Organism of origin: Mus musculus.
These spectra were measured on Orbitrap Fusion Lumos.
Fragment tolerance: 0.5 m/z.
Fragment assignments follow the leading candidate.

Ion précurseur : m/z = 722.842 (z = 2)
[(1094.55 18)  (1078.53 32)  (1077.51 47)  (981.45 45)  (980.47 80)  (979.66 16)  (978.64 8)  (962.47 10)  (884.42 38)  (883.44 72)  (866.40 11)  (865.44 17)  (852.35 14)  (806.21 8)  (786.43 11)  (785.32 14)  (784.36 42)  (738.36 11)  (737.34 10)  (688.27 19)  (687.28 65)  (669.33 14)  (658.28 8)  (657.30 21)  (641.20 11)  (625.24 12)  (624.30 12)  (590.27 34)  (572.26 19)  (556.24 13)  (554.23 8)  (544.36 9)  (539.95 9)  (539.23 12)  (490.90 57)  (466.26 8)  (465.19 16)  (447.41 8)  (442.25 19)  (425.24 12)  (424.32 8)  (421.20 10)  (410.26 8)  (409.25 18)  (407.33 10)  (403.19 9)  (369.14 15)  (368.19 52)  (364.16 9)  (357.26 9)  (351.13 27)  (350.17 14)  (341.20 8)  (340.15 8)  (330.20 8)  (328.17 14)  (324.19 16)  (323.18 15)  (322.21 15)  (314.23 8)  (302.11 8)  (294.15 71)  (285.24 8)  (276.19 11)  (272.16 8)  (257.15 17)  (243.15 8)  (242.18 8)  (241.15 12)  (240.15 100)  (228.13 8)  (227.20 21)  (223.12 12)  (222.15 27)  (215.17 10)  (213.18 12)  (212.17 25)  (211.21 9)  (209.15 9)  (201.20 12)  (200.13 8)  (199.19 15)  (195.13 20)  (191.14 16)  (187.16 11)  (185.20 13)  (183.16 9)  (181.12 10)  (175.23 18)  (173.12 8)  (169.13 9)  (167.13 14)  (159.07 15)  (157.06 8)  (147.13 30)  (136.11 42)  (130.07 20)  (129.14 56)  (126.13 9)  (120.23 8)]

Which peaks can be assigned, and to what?
imm. F	120.23
y1-H2O+	129.14
y1+	147.13
a2+	212.17
b2-H2O+	222.15
b2+	240.15
y2-H2O+	276.19
y2+	294.15
a3+	340.15
b3-H2O+	350.17
b3-NH3+	351.13
b3+	368.19
b3+ isotope	369.14
y3+	409.25
y7++	442.25
b4+	465.19
y8++	490.90
y4-NH3+ or y9++	539.23
b5-H2O+	544.36
y4+	556.24
y5+	657.30
y5+ isotope	658.28
y7-H2O+	865.44
y7+	883.44
y7+ isotope	884.42
y8-H2O+	962.47
y8+	980.47
y8+ isotope	981.45
y9+	1077.51
y9+ isotope	1078.53

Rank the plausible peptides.
[Ammonia-loss]-QQQPPPETFDFK
Est. probability: 99%

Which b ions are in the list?
b2, b3 and b4.

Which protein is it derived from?
Dynactin subunit 1 (Dctn1, O08788), residues 545 to 556.